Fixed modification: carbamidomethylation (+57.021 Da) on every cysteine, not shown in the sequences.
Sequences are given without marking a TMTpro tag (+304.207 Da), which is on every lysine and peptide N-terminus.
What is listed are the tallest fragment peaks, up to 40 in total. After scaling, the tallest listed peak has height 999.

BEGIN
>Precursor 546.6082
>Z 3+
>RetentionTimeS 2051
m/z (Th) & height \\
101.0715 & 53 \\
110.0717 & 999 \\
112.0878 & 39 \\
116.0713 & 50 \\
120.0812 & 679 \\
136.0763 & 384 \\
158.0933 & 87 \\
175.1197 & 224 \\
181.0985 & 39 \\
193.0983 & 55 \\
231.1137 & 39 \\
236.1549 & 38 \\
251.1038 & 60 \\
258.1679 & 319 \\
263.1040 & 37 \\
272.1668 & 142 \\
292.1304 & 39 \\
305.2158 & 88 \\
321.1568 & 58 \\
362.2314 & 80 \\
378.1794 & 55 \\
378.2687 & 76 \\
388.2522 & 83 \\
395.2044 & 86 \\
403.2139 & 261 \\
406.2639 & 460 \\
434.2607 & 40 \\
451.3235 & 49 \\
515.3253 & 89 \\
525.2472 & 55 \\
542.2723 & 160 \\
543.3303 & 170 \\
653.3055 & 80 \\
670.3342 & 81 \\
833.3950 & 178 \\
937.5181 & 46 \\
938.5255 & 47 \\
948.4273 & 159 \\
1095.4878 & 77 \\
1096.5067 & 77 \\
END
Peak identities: imm. H at 110.0717; imm. F at 120.0812; b1 at 406.2639; imm. Y at 136.0763; b4++ at 403.2139; y1 at 175.1197; y6 at 833.3950; b2 at 543.3303; y4 at 542.2723; y7 at 948.4273; b2++ at 272.1668; a2 at 515.3253; tag ion at 305.2158; y1-NH3 at 158.0933; y3 at 395.2044; y5 at 670.3342; y5-NH3 at 653.3055; y8 at 1095.4878; a1 at 378.2687; y2-NH3 at 321.1568; y4-NH3 at 525.2472; y3-NH3 at 378.1794; imm. Q at 101.0715; imm. R-NH3 at 112.0878; int YQ at 292.1304; int FD at 263.1040
Likeliest peptide: THFDYQFGYR
Posterior probability: 0.99
Close rivals: n/a
Mods: only the fixed ones | Formula: C71[13C]7H105N17[15N]2O20 | Calculated monoisotopic mass: 1636.7959 Da | Mass error: +4.2 ppm | Matched intensity: 82% | Bonds covered: 8 of 9 | Neutral mass: 1636.803 Da

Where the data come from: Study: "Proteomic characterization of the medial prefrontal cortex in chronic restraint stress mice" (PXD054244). Taxon: Mus musculus. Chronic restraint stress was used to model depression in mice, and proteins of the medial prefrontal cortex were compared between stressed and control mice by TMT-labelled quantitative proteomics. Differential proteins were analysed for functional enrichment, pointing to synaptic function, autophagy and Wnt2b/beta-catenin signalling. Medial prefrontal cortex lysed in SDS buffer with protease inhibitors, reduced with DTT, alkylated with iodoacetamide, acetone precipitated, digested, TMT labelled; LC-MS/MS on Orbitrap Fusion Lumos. Sample details: material: medial prefrontal cortex. Protease: trypsin. The mass spectrometer used for acquisition was Orbitrap Fusion Lumos.